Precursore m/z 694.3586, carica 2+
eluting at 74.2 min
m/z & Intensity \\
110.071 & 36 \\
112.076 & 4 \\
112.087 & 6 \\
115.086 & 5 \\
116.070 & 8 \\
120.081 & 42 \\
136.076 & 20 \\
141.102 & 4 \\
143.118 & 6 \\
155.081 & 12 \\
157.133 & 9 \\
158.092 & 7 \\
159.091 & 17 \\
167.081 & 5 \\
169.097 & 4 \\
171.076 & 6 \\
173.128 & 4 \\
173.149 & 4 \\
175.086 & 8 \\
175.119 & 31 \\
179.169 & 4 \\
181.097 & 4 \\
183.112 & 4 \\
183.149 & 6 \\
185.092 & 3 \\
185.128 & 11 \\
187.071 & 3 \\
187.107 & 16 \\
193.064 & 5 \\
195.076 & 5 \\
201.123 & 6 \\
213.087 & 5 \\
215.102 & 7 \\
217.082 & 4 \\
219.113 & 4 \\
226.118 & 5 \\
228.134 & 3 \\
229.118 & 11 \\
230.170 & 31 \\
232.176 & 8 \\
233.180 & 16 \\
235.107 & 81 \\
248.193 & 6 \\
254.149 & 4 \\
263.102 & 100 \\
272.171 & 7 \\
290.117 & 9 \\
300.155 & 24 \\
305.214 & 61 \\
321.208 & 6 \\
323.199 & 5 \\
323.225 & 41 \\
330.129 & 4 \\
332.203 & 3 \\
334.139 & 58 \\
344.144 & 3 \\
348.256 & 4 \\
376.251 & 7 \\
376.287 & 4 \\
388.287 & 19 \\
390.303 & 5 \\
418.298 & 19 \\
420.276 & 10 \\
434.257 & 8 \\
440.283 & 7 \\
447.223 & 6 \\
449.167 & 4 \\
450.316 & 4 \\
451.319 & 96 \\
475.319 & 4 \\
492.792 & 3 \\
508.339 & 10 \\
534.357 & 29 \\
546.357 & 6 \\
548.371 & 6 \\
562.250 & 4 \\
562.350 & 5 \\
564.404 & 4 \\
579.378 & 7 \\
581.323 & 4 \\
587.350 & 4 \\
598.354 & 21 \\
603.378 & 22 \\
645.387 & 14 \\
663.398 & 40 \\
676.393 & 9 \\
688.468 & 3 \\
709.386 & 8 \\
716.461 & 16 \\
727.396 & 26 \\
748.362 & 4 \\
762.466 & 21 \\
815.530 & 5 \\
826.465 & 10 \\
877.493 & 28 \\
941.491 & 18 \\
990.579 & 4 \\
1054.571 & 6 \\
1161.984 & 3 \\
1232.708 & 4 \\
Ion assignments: F immonium at 120.081 | a2 at 235.107 | b2 at 263.102 | internal-ALD at 300.155 | tag ion at 305.214 | b3 at 334.139 | internal-DVE at 344.144 | b4 at 447.223 | y1 at 451.319 | y2-CH4SO at 534.357 | b5 at 562.250 | y2-NH3 at 581.323 | y2 at 598.354 | y3-CH4SO at 663.398 | y3-H2O at 709.386 | y3 at 727.396 | y4-CH4SO at 762.466 | y4 at 826.465 | y5-CH4SO at 877.493 | y5 at 941.491 | y6-CH4SO at 990.579 | y6 at 1054.571
Shortlist: {"DFALDVEM(+15.99)K(+304.21)": 0.99}
Mods: oxidation on M8 and a TMTpro tag on K9
Theoretical neutral mass: 1386.7026 Da
Mass error: +0.1 ppm
Matched intensity: 51%
Bonds covered: 7 of 8
Source protein: Fibulin-2 (FBLN2, P98095)
Residues: 1153-1161
Organism: Homo sapiens
Neutral mass: 1386.703 Da
Stretches of unproven order: D1-F2

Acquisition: The material is from Homo sapiens. Enzymatic digestion was performed using trypsin. Acquisition: HCD on Orbitrap Exploris 480.